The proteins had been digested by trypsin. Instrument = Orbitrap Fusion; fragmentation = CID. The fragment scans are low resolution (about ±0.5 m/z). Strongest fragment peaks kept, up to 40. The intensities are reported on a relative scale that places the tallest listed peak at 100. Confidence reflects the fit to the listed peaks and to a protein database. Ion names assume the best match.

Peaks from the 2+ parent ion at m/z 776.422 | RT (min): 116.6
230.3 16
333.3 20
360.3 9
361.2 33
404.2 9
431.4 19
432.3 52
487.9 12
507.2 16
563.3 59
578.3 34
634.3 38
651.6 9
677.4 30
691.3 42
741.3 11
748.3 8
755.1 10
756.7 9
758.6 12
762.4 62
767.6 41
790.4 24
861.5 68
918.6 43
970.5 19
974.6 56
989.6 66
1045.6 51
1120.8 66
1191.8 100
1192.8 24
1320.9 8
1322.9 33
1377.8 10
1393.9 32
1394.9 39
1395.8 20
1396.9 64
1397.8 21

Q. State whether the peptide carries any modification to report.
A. Yes. On the peptide: a TMT 6/10/11-plex tag on the N-terminus.

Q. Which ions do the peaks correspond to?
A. y_3+ +QGR 360.3 | y_4+ +F 507.2 | y_5+ +A 578.3 | y_6+ +L 691.3 | y_7+ +V 790.4 | y_8+ +Q 918.6 | y_9+ +A 989.6 | y_10+ +M 1120.8 | y_11+ +A 1191.8 | b_1+ +[+229.1629]-M 361.2 | b_2+ +A 432.3 | b_3+ +M 563.3 | b_4+ +A 634.3 | b_5+ +Q 762.4 | b_6+ +V 861.5 | b_7+ +L 974.6 | b_8+ +A 1045.6 | b_10+ +FQ 1320.9 | b_11+ +G 1377.8 | a_1+ 333.3 | a_2+ 404.2 | precursor-H2O++ 767.6

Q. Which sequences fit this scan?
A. [+229.1629]-MAMAQVLAFQGR (0.99)

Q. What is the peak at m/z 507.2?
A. Ion: y_4+. m/z: 507.2. Corresponds to the last 4 residues (FQGR), charge 1+.

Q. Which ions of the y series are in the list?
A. y3, y4, y5, y6, y7, y8, y9, y10 and y11.

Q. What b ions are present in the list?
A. b1, b2, b3, b4, b5, b6, b7, b8, b10 and b11.

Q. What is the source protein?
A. Intraflagellar transport protein 122 homolog (PAPYR_6413, A0ABQ8UJX9), residues 814 to 825.